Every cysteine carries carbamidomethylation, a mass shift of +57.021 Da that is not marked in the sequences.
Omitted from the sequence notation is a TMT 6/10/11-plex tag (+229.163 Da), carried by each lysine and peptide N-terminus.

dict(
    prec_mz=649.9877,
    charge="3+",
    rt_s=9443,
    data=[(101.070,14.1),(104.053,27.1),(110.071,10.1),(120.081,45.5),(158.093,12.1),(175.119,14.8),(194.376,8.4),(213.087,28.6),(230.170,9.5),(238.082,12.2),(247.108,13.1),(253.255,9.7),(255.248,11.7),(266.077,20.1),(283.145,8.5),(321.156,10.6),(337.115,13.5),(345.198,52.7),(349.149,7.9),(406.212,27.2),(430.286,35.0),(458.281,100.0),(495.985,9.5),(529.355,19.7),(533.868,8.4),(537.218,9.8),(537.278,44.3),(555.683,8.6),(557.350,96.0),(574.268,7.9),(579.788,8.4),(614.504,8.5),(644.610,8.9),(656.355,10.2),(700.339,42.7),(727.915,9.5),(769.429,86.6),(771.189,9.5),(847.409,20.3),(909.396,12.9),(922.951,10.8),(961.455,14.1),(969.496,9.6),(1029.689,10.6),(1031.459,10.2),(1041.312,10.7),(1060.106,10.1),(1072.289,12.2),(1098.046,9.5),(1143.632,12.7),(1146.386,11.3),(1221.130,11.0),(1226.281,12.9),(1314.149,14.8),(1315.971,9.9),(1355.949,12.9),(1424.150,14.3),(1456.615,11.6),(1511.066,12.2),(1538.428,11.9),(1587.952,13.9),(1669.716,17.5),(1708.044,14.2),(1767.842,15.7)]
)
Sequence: DLVPDMSNFYAQYR - very strong, 99%
Mods: only the fixed ones
Elemental formula: C85[13C]4H131N20[15N]O26S
Calculated monoisotopic mass: 1946.9399 Da
Precursor mass error: +0.7 ppm
Matched intensity: 58%
Backbone bonds with an ion: 9 of 13
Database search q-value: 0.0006
Protein's organism: Mytilus galloprovincialis
Observed mass: 1946.941 Da
Fragment assignments:
m/z 458.281: b2
m/z 557.350: b3
m/z 769.429: b5
m/z 345.198: b1
m/z 120.081: imm. F
m/z 537.278: y4
m/z 700.339: y5
m/z 430.286: a2
m/z 213.087: internal PD
m/z 104.053: imm. M
m/z 847.409: y6
m/z 529.355: a3
m/z 175.119: y1
m/z 961.455: y7
m/z 101.070: imm. Q
m/z 158.093: y1-NH3
m/z 321.156: y2-NH3
m/z 1031.459: y8-NH3
m/z 969.496: b7-H2O
m/z 230.170: intact tag
m/z 349.149: internal SNF

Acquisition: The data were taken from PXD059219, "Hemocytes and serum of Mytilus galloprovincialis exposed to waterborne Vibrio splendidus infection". The biological material was derived from Mytilus galloprovincialis. Experimental condition: run type: fraction series; material: hemocytes; tmt mix: 5 control and 5 Vibrio splendidus infected pools; fraction: high pH fraction 5. Protease used: trypsin. Instrument | LTQ Orbitrap Elite.